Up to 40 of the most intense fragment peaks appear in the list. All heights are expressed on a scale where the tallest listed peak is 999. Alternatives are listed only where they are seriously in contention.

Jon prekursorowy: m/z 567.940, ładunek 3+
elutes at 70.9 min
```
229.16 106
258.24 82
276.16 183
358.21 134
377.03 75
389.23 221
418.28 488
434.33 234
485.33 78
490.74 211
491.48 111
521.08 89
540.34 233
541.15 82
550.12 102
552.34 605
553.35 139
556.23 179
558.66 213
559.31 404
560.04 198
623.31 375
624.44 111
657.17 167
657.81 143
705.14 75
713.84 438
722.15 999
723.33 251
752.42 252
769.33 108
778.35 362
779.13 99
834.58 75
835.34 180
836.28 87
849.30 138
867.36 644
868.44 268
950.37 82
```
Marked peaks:
276.16: y(2)
377.03: y(6)^2+
389.23: y(3)
418.28: b(7)^2+
434.33: y(7)^2+
490.74: y(8)^2+
540.34: b(9)^2+
552.34: y(4)
553.35: y(4) isotope
559.31: b(5)
623.31: y(5)
624.44: y(5) isotope
657.17: b(11)^2+
713.84: b(12)^2+
752.42: y(6)
769.33: b(13)-18^2+
778.35: b(13)^2+
835.34: b(7)
836.28: b(7) isotope
867.36: y(7)
868.44: y(7) isotope
950.37: b(8)
Candidates, best first:
- QDMALYLDEAYLEK (prob. 0.99)
Modifications: none | Formula: C76H116N16O26S | Matched intensity: 65% | Backbone bonds with an ion: 9 of 13 | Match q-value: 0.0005 | Organism: Butyrivibrio fibrisolvens | Stretches of unproven order: Q1-L5

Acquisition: Conditions of this sample: medium: YCFA medium. The enzyme used for digestion was trypsin. Fragmentation type: CID. Fragment m/z values are accurate only to about 0.5.